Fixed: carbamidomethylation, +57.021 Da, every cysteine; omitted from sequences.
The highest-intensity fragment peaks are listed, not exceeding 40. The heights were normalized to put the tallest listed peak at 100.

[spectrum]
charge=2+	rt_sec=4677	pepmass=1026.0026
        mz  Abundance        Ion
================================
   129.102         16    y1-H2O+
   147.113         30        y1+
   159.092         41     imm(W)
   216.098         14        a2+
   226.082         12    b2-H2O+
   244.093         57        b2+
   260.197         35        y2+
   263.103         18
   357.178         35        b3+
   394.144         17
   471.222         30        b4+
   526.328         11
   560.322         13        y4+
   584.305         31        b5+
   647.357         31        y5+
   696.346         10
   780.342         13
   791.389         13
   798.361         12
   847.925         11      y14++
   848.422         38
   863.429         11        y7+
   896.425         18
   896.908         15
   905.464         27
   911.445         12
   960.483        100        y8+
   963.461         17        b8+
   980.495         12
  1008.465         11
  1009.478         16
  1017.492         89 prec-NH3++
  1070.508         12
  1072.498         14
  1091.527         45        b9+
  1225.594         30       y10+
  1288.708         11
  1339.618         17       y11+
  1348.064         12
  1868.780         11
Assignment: NELNLQNHQPSESNWLK
Match probability: 99%
Could also be: n/a
Mods: none | Error: +1.9 ppm | Share of listed intensity explained: 69% | Bonds covered: 13 of 16 | Protein match: Cingulin-like protein 1 (CGNL1, Q0VF96) | Residues: 160-176 | Taxon: Homo sapiens | Neutral mass: 2049.991 Da

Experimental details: The sample was obtained from Homo sapiens. The digesting enzyme was trypsin. The fragmentation method was HCD.